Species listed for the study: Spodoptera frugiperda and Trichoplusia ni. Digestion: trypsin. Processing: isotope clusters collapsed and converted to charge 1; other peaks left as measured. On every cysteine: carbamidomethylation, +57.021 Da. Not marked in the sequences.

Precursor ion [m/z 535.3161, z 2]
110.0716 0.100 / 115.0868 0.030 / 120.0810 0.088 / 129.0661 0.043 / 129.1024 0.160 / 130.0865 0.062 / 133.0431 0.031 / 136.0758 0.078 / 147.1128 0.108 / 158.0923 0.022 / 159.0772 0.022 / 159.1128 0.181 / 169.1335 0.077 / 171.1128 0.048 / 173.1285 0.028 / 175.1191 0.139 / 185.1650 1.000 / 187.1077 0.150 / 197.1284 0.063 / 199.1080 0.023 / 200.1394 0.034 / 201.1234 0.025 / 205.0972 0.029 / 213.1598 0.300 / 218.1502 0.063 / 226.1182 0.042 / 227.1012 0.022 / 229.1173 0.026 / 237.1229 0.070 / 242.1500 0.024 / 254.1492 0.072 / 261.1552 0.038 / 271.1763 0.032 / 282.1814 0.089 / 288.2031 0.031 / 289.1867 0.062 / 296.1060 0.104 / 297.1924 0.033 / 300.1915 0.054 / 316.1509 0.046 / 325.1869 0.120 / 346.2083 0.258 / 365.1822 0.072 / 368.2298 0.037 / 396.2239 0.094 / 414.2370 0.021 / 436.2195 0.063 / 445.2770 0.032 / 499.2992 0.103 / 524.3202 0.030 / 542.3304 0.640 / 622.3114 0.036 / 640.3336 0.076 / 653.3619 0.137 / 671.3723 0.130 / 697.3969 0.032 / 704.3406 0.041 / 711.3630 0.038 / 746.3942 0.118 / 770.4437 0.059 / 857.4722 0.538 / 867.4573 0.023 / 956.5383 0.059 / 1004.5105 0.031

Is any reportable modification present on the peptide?
No modifications to list.

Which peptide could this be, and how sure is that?
- IVSVEPVGAAK - confident, 99%

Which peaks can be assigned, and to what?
{"147.1128": "y1", "218.1502": "y2", "289.1867": "y3", "346.2083": "y4", "445.2770": "y5", "542.3304": "y6", "671.3723": "y7", "770.4437": "y8", "857.4722": "y9", "956.5383": "y10", "213.1598": "b2", "300.1915": "b3", "129.1024": "y1-H2O", "130.0865": "y1-NH3", "200.1394": "y2-H2O", "201.1234": "y2-NH3", "271.1763": "y3-H2O", "653.3619": "y7-H2O", "282.1814": "b3-H2O", "185.1650": "a2", "129.0661": "internal GA", "159.1128": "internal VS-CO", "169.1335": "internal PV-CO", "187.1077": "internal VS", "197.1284": "internal PV", "199.1080": "internal EP-CO", "227.1012": "internal EP", "229.1173": "internal VE", "254.1492": "internal PVG", "316.1509": "internal SVE", "325.1869": "internal PVGA", "396.2239": "internal PVGAA"}

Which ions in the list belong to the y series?
y1, y2, y3, y4, y5, y6, y7, y8, y9 and y10.